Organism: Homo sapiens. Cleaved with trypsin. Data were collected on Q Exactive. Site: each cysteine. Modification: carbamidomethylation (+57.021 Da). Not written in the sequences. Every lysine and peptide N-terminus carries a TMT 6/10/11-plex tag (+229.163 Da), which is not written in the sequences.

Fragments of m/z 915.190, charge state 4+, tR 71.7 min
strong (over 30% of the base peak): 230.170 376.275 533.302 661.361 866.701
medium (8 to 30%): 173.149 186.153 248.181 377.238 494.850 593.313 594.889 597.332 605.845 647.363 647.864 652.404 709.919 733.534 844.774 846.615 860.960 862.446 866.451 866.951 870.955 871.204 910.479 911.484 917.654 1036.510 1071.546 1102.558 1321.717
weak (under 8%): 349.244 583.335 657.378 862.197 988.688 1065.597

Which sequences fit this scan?
FTDKDQQPS[Phospho]GS[Phospho]EGEDDDAEAALKK
Match probability: 99%
Also possible: -

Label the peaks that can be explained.
230.170 = whole tag | 349.244 = a1 | 376.275 = y1 | 377.238 = b1 | 494.850 = y5 2+ | 533.302 = b5 2+ | 593.313 = b3 | 594.889 = y7 2+ | 597.332 = b6 2+ | 652.404 = y8 2+ | 661.361 = b7 2+ | 709.919 = y9 2+ | 733.534 = y2 | 846.615 = y3 | 917.654 = y4 | 988.688 = y5 | 1065.597 = b5 | 1321.717 = b7

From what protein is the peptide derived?
THUMP domain-containing protein 1 (THUMPD1, Q9NXG2), residues 78 to 101.

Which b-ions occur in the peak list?
b1, b3, b5, b6 and b7.